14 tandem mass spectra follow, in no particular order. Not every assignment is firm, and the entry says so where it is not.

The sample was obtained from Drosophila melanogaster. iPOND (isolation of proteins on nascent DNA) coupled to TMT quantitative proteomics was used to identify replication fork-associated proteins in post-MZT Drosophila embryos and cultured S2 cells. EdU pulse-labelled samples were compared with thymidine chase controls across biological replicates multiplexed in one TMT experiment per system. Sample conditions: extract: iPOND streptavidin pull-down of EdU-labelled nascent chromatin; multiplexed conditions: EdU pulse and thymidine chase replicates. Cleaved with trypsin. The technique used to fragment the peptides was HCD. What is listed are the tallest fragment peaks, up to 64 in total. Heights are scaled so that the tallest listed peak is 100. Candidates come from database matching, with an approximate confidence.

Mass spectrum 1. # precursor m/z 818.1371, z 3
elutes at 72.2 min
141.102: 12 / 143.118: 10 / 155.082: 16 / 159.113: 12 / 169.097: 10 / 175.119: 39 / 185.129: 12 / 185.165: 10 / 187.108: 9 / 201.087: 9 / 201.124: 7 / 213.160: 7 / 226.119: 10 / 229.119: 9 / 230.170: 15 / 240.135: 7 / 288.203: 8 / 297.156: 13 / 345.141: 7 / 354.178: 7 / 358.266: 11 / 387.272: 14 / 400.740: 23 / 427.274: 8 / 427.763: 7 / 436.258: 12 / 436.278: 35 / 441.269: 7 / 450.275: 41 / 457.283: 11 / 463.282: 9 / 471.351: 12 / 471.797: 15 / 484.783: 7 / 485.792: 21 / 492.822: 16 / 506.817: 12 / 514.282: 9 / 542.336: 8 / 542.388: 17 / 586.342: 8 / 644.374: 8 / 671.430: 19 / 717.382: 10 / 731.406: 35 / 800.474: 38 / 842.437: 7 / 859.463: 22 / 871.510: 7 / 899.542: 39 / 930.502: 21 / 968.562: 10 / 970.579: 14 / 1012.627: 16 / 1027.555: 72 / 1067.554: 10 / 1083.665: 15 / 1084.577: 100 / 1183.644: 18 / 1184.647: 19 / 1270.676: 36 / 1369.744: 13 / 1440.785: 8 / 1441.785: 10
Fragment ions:
175.119: y1 +R
288.203: y2 +I
387.272: y3 +V
644.374: y5 +QE
731.406: y6 +S
859.463: y7 +Q
930.502: y8 +A
1027.555: y9 +P
514.282: y9^2
1084.577: y10 +G
1183.644: y11 +V
1270.676: y12 +S
1369.744: y13 +V
1440.785: y14 +A
471.351: b2 +K[+229.1629]L
542.388: b3 +A
671.430: b4 +E
800.474: b5 +E
400.740: b5^2
899.542: b6 +V
450.275: b6^2
1012.627: b7 +I
506.817: b7^2
1083.665: b8 +A
542.336: b8^2
842.437: y7-NH3
1067.554: y10-NH3
441.269: b6-H2O^2
141.102: internal PA-CO
155.082: internal GP
159.113: internal VS-CO
169.097: internal PA
185.129: internal LA
185.165: internal VI-CO
187.108: internal VS
201.087: internal AE
201.124: internal EV-CO
213.160: internal VI
226.119: internal GPA
229.119: internal EV
297.156: internal PAQ
345.141: internal SQE
354.178: internal GPAQ
230.170: intact tag
1184.647: y11 13C
1441.785: y14 13C
Candidate peptides:
  K[+229.1629]LAEEVIAVSVGPAQSQEVIR - 0.95
PTMs: a TMT 6/10/11-plex tag on K1
Elemental formula: C105[13C]4H187N28[15N]O34
Protein's organism: Drosophila melanogaster
Observed mass: 2451.389 Da

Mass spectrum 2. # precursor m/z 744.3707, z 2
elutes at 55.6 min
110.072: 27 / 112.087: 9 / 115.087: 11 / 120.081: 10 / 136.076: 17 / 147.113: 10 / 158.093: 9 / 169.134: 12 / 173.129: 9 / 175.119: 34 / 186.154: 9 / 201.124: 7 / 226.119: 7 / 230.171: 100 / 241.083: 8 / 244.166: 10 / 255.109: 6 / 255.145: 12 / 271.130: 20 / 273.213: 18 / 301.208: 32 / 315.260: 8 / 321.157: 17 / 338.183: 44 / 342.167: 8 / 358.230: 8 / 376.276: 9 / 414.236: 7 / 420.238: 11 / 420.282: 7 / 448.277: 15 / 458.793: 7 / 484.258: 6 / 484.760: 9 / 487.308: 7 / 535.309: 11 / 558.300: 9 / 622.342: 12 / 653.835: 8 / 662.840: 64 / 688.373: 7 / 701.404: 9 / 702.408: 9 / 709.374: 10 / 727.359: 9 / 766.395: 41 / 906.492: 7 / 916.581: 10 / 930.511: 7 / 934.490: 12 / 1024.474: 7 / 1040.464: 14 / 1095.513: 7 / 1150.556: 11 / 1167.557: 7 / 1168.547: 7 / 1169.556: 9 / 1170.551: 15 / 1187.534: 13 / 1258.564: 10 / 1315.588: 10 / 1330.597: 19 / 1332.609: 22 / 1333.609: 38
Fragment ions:
338.183: y2 +RY
1040.464: y10
1187.534: y11 +F
301.208: b1 +[+229.1629]-A
448.277: b2 +F
535.309: b3 +S
622.342: b4 +S
709.374: b5 +S
766.395: b6 +G
934.490: b8 +PA
1150.556: b10 +TD
653.835: b11^2 +R
321.157: y2-NH3
273.213: a1
420.282: a2
906.492: a8
226.119: internal GPA
112.087: Imm-R-NH3
120.081: Imm-F
136.076: Imm-Y
230.171: intact tag
Candidate peptides:
  [+229.1629]-AFSSSGPATDRY - 0.99
PTMs: a TMT 6/10/11-plex tag on the N-terminus
Elemental formula: C62[13C]4H99N16[15N]O22
Protein's organism: Drosophila melanogaster
Observed mass: 1486.727 Da

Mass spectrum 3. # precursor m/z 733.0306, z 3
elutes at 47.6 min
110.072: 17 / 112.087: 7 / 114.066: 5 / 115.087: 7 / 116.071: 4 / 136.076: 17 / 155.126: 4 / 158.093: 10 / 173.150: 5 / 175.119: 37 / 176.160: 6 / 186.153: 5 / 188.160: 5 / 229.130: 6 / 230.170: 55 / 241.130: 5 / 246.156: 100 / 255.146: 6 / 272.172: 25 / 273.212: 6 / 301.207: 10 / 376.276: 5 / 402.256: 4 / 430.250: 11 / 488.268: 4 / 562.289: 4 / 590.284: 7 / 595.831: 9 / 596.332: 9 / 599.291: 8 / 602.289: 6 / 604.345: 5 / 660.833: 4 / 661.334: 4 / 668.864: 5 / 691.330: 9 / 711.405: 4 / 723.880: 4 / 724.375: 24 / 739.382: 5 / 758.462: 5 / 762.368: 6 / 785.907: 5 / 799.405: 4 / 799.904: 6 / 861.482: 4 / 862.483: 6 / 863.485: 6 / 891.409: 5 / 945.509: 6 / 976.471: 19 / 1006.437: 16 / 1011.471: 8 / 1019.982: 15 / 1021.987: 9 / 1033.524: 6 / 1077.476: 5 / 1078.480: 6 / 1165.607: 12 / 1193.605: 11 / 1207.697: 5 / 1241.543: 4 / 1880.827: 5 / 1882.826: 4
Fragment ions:
175.119: y1 +R
246.156: y2 +A
599.291: y5 +HTD
595.831: y8^2 +AYK[+229.1629]
301.207: b1 +[+229.1629]-A
430.250: b2 +E
590.284: b3 +C[+57.0215]
691.330: b4 +T
762.368: b5 +A
891.409: b6 +E
1006.437: b7 +D
1077.476: b8 +A
799.405: b10^2 +YK[+229.1629]
158.093: y1-NH3
229.130: y2-NH3
273.212: a1
402.256: a2
562.289: a3
711.405: internal K[+229.1629]HTD
110.072: Imm-H
112.087: Imm-R-NH3
136.076: Imm-Y
230.170: intact tag
596.332: y8^2 13C
799.904: b10^2 13C
1078.480: b8 13C
Candidate peptides:
  [+229.1629]-AEC[+57.0215]TAEDAYK[+229.1629]HTDAR with an M+1 precursor - 0.99
PTMs: a TMT 6/10/11-plex tag on the N-terminus, carbamidomethylation on C3 and a TMT 6/10/11-plex tag on K10
Elemental formula: C86[13C]8H148N24[15N]2O32S
Protein's organism: Drosophila melanogaster
Observed mass: 2196.070 Da (M+1 peak)

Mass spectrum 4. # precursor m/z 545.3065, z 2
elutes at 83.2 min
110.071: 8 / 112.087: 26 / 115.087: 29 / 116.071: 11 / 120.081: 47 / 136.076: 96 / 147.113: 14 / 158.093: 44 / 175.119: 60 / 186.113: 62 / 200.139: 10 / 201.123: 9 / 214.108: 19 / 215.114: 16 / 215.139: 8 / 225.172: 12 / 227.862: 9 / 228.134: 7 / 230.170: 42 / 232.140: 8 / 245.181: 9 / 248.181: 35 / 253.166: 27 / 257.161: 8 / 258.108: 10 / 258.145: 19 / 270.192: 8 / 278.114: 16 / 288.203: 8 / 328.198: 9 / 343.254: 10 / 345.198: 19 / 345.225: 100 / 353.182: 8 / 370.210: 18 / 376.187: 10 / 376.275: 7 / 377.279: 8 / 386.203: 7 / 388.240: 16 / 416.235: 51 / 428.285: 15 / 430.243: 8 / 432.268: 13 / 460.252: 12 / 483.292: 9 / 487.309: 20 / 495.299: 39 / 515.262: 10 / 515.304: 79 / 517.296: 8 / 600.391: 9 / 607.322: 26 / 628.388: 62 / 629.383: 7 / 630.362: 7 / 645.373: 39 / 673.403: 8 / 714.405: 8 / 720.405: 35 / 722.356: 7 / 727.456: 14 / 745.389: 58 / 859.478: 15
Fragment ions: none made
Candidate peptides: none found
Observed mass: 1088.598 Da

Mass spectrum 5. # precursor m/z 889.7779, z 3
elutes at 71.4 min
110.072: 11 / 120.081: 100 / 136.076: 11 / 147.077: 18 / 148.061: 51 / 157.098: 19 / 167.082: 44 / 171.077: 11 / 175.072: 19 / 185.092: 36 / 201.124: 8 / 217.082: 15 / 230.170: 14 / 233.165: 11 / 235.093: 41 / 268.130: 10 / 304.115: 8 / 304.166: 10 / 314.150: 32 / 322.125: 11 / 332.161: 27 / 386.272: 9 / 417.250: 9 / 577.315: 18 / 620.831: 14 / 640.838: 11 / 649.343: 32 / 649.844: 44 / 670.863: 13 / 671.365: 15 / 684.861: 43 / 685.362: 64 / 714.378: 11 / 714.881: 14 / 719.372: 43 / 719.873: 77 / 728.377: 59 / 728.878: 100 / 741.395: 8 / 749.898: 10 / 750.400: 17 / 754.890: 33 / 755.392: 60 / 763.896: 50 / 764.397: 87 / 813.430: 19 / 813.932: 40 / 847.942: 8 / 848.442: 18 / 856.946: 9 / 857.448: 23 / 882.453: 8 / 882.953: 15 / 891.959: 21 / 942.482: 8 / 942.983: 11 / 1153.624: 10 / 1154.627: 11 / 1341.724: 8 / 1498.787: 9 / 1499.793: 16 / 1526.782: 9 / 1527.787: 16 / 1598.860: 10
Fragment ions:
148.061: y1 +E
235.093: y2 +S
322.125: y3 +S
386.272: b1 +[+229.1629]-R
1153.624: b7
577.315: b7^2
620.831: b8^2 +S
649.343: b9^2 +G
684.861: b10^2 +A
728.377: b11^2 +S
1526.782: b12 +A
763.896: b12^2
813.430: b13^2 +V
856.946: b14^2 +S
217.082: y2-H2O
304.115: y3-H2O
719.372: b11-H2O^2
754.890: b12-H2O^2
847.942: b14-H2O^2
1498.787: a12
147.077: internal SS-CO
157.098: internal PS-CO
167.082: internal PS-H2O
175.072: internal SS
185.092: internal PS
201.124: internal IS
314.150: internal PSF-H2O
332.161: internal PSF
120.081: Imm-F
136.076: Imm-Y
230.170: intact tag
649.844: b9^2 13C
685.362: b10^2 13C
719.873: b11-H2O^2 13C
728.878: b11^2 13C
755.392: b12-H2O^2 13C
764.397: b12^2 13C
813.932: b13^2 13C
848.442: b14-H2O^2 13C
857.448: b14^2 13C
1154.627: b7 13C
1499.793: a12 13C
1527.787: b12 13C
Candidate peptides:
  [+229.1629]-RIFYNTESGASAVSSTPSFISSE with an M+1 precursor - 0.99
PTMs: a TMT 6/10/11-plex tag on the N-terminus
Elemental formula: C114[13C]4H181N28[15N]O41
Protein's organism: Drosophila melanogaster
Observed mass: 2666.312 Da (M+1 peak)

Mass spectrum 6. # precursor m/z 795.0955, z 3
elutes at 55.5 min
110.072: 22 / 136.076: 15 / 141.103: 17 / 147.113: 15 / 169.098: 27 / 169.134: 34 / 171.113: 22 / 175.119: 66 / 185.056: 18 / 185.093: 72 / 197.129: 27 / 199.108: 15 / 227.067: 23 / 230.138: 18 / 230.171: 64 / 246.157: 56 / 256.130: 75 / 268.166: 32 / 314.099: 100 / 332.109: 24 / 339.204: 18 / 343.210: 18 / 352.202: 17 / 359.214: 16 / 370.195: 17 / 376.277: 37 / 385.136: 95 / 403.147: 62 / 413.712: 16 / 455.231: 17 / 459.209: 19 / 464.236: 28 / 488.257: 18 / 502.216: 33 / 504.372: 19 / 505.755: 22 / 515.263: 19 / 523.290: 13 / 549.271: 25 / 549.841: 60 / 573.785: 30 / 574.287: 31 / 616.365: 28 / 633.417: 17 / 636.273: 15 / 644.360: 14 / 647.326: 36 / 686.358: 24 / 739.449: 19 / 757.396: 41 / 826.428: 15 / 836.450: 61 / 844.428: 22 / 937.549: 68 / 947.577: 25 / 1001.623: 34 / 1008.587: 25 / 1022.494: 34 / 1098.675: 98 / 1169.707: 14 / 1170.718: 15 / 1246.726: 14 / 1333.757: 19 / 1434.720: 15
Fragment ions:
175.119: y1 +R
246.157: y2 +A
343.210: y3 +P
739.449: y7
937.549: y9 +PT
1008.587: y10 +A
359.214: b1 +[+229.1629]-E
488.257: b2 +E
686.358: b4 +PT
757.396: b5 +A
844.428: b6 +S
616.365: y13-H2O^2
268.166: internal VAP
339.204: internal AVAP
230.171: intact tag
Candidate peptides:
  [+229.1629]-EEPTASTTSAAVAPTPTVVPAR with an M+1 precursor - 0.99
PTMs: a TMT 6/10/11-plex tag on the N-terminus
Elemental formula: C100[13C]4H173N26[15N]O36
Protein's organism: Drosophila melanogaster
Observed mass: 2382.265 Da (M+1 peak)

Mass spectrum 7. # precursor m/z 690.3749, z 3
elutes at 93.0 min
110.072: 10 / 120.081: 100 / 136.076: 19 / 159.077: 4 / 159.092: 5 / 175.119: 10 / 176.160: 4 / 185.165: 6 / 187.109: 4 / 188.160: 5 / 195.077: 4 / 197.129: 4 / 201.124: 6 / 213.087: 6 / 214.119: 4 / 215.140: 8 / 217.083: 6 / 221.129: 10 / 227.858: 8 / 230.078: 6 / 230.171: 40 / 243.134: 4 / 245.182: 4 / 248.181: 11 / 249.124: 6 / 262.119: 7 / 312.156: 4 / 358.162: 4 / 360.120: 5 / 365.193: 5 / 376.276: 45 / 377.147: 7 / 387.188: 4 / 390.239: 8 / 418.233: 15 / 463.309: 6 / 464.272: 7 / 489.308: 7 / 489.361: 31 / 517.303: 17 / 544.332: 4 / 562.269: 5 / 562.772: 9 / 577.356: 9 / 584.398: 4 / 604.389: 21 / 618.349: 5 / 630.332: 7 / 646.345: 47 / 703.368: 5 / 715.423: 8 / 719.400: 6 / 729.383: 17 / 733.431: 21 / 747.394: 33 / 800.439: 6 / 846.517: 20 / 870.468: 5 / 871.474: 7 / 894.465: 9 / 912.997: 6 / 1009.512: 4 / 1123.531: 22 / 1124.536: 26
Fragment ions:
376.276: y1 +K[+229.1629]
489.361: y2 +I
245.182: y2^2
604.389: y3 +D
733.431: y4 +E
846.517: y5 +L
418.233: b2 +[+229.1629]-GM
517.303: b3 +V
646.345: b4 +E
747.394: b5 +T
894.465: b6 +F
1123.531: b8 +ND
715.423: y4-H2O
729.383: b5-H2O
390.239: a2
489.308: a3
618.349: a4
719.400: a5
215.140: internal LE-CO
221.129: internal TF-CO
230.078: internal ND
243.134: internal LE
249.124: internal TF
262.119: internal FN
358.162: internal LED
377.147: internal FND
120.081: Imm-F
230.171: intact tag
1124.536: b8 13C
Candidate peptides:
  [+229.1629]-GMVETFNDVLEDIK[+229.1629] with an M+1 precursor - 0.99
PTMs: a TMT 6/10/11-plex tag on the N-terminus and a TMT 6/10/11-plex tag on K14
Elemental formula: C86[13C]8H152N18[15N]2O29S
Protein's organism: Drosophila melanogaster
Observed mass: 2068.103 Da (M+1 peak)

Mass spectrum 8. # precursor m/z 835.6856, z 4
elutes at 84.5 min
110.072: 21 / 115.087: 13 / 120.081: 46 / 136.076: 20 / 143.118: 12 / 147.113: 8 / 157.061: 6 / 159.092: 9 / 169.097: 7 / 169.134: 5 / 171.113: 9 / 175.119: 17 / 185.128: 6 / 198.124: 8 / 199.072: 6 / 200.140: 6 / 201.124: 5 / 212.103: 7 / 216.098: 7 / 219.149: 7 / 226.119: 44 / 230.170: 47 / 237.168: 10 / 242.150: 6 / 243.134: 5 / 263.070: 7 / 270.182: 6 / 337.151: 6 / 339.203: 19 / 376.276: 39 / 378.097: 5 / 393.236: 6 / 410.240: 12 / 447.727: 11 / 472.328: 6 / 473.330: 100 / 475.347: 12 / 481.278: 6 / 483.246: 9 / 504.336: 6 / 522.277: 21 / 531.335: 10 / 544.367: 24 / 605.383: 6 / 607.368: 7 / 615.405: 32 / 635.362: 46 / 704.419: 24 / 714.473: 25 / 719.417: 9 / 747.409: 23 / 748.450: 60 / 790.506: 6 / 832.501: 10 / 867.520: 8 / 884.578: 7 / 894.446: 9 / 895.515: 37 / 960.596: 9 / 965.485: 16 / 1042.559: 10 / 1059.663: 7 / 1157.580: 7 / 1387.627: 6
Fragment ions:
376.276: y1 +K[+229.1629]
473.330: y2 +P
237.168: y2^2
544.367: y3 +A
615.405: y4 +A
714.473: y5 +V
884.578: y7 +AV
393.236: b1 +[+229.1629]-Y
522.277: b2 +E
635.362: b3 +L
748.450: b4 +L
895.515: b5 +F
1042.559: b6 +M[+15.9949]
1157.580: b7 +D
1387.627: b9 +DD
607.368: a3
867.520: a5
143.118: internal GL-CO
169.097: internal AP
171.113: internal GL
185.128: internal LA
198.124: internal QP-CO
226.119: internal QP
242.150: internal QI
243.134: internal EL
263.070: internal M[+15.9949]D
270.182: internal AVV
339.203: internal PQI
378.097: internal M[+15.9949]DD
410.240: internal LAQP
481.278: internal PQIAA
120.081: Imm-F
136.076: Imm-Y
230.170: intact tag
Candidate peptides:
  [+229.1629]-YELLFM[+15.9949]DDDDSSGLAQPQIAAVVAAPK[+229.1629] with an M+1 precursor - 0.95
PTMs: a TMT 6/10/11-plex tag on the N-terminus, oxidation on M6 and a TMT 6/10/11-plex tag on K27
Elemental formula: C143[13C]8H238N32[15N]2O48S
Observed mass: 3338.713 Da (M+1 peak)

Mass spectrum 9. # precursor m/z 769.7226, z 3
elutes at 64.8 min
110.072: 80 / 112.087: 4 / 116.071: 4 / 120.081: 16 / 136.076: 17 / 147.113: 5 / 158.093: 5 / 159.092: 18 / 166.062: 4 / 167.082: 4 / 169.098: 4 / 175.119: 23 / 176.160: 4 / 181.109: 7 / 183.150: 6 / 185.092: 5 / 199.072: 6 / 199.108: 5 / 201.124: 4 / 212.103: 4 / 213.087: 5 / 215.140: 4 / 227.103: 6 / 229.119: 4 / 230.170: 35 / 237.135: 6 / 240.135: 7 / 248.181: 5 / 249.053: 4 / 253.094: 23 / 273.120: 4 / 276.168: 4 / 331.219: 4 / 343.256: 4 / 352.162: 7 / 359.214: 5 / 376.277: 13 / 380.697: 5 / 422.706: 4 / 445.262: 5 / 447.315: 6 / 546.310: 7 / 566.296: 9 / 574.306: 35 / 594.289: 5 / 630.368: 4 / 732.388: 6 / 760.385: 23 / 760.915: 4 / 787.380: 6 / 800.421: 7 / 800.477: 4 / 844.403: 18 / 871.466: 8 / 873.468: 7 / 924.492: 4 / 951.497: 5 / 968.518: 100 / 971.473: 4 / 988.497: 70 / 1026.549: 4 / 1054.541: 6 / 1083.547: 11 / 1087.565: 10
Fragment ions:
175.119: y1 +R
276.168: y2 +T
871.466: y8
968.518: y9 +P
1083.547: y10 +D
331.219: b1 +[+229.1629]-T
445.262: b2 +N
574.306: b3 +E
760.385: b4 +W
873.468: b5 +I
988.497: b6 +D
1087.565: b7 +V
158.093: y1-NH3
951.497: y9-NH3
971.473: b6-NH3
844.403: b13-H2O^2
546.310: a3
732.388: a4
169.098: internal PA
185.092: internal DP-CO
199.072: internal TN[-17.0265]
201.124: internal VT
213.087: internal DP
229.119: internal ID
237.135: internal VH
253.094: internal HD
352.162: internal DVH
594.289: internal PATN[-17.0265]QV
110.072: Imm-H
112.087: Imm-R-NH3
159.092: Imm-W
230.170: intact tag
Candidate peptides:
  [+229.1629]-TNEWIDVHDPATN[-17.0265]QVVTR - 0.60
  [+229.1629]-TNEWIDVHDPATNQ[-17.0265]VVTR - 0.10
Same sequence; the site is what is uncertain.
Observed mass: 2306.146 Da

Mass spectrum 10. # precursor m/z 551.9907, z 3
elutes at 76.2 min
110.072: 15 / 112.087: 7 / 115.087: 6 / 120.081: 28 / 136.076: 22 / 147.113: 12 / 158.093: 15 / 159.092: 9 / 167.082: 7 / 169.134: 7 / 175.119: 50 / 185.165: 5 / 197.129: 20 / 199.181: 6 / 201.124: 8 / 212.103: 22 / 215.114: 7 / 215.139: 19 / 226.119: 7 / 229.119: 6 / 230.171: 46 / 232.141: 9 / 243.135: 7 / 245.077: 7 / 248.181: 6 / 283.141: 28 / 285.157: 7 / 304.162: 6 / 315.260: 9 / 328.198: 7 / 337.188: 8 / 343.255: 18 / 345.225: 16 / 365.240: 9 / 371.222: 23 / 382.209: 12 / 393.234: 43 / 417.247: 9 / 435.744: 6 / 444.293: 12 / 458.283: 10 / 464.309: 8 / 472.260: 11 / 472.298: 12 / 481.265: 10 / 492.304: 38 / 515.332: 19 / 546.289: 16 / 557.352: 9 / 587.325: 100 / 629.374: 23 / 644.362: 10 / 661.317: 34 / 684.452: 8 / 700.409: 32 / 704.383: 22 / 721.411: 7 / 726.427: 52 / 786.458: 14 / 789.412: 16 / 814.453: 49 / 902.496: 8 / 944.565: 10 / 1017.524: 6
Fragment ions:
175.119: y1 +R
232.141: y2 +G
345.225: y3 +I
444.293: y4 +V
515.332: y5 +A
629.374: y6 +N
726.427: y7 +P
343.255: b1 +[+229.1629]-I
472.298: b2 +E
587.325: b3 +D
700.409: b4 +L
814.453: b5 +N
158.093: y1-NH3
215.114: y2-NH3
328.198: y3-NH3
315.260: a1
786.458: a5
283.141: internal PNA
285.157: internal NAV
382.209: internal PNAV
112.087: Imm-R-NH3
230.171: intact tag
Candidate peptides:
  [+229.1629]-IEDLNLPNAVIGR with an M+1 precursor - 0.99
PTMs: a TMT 6/10/11-plex tag on the N-terminus
Elemental formula: C70[13C]4H126N19[15N]O22
Protein's organism: Drosophila melanogaster
Observed mass: 1652.950 Da (M+1 peak)

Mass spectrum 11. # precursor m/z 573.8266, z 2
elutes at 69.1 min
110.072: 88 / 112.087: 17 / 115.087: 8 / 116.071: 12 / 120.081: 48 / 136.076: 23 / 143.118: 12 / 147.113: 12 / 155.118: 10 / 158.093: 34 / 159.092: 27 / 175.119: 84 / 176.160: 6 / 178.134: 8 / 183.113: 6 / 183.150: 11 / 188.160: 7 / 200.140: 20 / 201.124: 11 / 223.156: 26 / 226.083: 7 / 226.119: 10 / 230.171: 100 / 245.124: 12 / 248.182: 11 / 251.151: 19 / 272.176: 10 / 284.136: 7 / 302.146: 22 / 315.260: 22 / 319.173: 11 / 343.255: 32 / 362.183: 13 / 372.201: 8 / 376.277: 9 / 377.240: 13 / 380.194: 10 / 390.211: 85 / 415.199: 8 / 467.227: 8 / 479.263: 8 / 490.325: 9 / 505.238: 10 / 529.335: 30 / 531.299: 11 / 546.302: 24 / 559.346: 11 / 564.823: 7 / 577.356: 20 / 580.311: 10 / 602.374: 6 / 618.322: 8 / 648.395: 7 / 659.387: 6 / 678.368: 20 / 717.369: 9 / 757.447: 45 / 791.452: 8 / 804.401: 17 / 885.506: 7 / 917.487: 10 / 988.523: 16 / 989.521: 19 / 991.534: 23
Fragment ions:
175.119: y1 +R
319.173: y3 +GS
390.211: y4 +A
505.238: y5 +D
618.322: y6 +I
804.401: y7 +W
343.255: b1 +[+229.1629]-L
529.335: b2 +W
757.447: b4 +ID
885.506: b6 +AG
158.093: y1-NH3
245.124: y2-NH3
302.146: y3-NH3
372.201: y4-H2O
315.260: a1
564.823: prec-H2O^2
415.199: internal WID
112.087: Imm-R-NH3
159.092: Imm-W
230.171: intact tag
Candidate peptides:
  [+229.1629]-LWIDAGSR - 0.99
PTMs: a TMT 6/10/11-plex tag on the N-terminus
Elemental formula: C49[13C]4H84N13[15N]O14
Protein's organism: Drosophila melanogaster
Observed mass: 1145.639 Da

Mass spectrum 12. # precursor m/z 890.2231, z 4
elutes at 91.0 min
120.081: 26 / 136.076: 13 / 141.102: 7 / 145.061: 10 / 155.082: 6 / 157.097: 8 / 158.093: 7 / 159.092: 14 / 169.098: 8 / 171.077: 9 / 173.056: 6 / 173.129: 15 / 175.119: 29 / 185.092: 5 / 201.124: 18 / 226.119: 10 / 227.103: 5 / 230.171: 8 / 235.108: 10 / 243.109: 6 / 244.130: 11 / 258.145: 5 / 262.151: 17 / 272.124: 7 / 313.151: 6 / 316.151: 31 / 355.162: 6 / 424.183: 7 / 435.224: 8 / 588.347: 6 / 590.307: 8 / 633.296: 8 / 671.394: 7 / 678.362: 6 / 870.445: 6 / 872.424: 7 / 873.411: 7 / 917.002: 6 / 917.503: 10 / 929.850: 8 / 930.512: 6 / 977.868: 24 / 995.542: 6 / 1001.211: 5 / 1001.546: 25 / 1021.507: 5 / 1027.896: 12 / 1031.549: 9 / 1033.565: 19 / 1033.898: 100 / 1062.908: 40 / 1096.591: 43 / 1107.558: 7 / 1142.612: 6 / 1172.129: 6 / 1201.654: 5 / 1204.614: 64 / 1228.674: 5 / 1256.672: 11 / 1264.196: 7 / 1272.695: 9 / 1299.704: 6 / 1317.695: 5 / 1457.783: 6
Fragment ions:
175.119: y1 +R
588.347: y5
1031.549: y10
1201.654: y12 +AV
1272.695: y13 +A
917.002: y18^2
1001.211: y30^3
1033.565: y31^3 +P
173.056: b2 +DG
272.124: b3 +V
158.093: y1-NH3
355.162: b4-H2O
145.061: a2
244.130: a3
226.119: internal PAG
258.145: internal GVT
313.151: internal SPAG
120.081: Imm-F
917.503: y18^2 13C
Candidate peptides:
  DGVTSPAGSTAAALRQLELSGFRAAVSGAVEQATLR - 0.90
PTMs: none
Elemental formula: C151H253N47O52
Protein's organism: Drosophila melanogaster
Observed mass: 3556.863 Da

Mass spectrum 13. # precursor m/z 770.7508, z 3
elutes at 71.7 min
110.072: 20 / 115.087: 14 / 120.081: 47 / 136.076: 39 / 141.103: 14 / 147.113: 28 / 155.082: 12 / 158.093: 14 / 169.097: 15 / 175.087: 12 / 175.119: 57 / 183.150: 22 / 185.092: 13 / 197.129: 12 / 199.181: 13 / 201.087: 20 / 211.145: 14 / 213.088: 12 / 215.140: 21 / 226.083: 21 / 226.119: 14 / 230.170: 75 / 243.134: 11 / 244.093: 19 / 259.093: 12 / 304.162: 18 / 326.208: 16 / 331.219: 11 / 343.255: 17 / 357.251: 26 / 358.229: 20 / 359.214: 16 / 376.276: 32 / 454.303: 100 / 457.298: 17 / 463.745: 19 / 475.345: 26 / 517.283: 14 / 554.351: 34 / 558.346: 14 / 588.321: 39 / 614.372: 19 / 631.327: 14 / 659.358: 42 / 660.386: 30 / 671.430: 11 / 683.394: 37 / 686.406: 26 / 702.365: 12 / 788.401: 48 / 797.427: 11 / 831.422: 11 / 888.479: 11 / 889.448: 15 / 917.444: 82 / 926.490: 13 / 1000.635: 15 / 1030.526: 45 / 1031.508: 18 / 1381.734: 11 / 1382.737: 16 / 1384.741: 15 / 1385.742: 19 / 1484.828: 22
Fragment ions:
376.276: y1 +K[+229.1629]
110.072: Imm-H
230.170: intact tag
Candidate peptides:
  [+229.1629]-PGAARPSSNRQTNGHSSK[+229.1629] - 0.30
  [+229.1629]-SNEAAQAEIEEAM[+15.9949]TIVK[+229.1629] with an M+2 precursor - 0.15
The evidence is split between these peptides.
Observed mass: 2309.231 Da

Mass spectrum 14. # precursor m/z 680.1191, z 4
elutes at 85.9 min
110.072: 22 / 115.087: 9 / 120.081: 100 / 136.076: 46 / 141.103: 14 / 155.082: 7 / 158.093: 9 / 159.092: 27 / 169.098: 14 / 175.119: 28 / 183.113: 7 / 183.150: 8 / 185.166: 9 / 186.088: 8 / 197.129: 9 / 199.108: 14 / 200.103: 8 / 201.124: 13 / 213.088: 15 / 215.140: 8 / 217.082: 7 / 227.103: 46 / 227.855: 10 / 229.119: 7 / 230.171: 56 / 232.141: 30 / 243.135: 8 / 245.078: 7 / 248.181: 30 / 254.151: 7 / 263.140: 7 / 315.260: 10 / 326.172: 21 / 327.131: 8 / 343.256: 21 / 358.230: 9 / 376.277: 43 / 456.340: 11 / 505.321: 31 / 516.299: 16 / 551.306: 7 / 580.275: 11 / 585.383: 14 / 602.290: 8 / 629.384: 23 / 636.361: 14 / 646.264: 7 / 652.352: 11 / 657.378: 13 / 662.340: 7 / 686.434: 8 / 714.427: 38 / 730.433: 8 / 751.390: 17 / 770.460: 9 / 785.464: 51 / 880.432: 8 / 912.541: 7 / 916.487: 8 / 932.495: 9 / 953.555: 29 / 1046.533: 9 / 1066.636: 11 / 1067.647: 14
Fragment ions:
376.277: y1 +K[+229.1629]
505.321: y2 +E
636.361: y3 +M
751.390: y4 +D
880.432: y5 +E
343.256: b1 +[+229.1629]-I
456.340: b2 +I
585.383: b3 +E
714.427: b4 +E
785.464: b5 +A
953.555: b7 +PA
1066.636: b8 +I
315.260: a1
686.434: a4
326.172: internal PEV
120.081: Imm-F
230.171: intact tag
1067.647: b8 13C
Candidate peptides:
  [+229.1629]-IIEEAPAIVAQPEVFEDMEK[+229.1629] with an M+1 precursor - 0.99
PTMs: a TMT 6/10/11-plex tag on the N-terminus and a TMT 6/10/11-plex tag on K20
Elemental formula: C117[13C]8H200N24[15N]2O38S
Observed mass: 2716.447 Da (M+1 peak)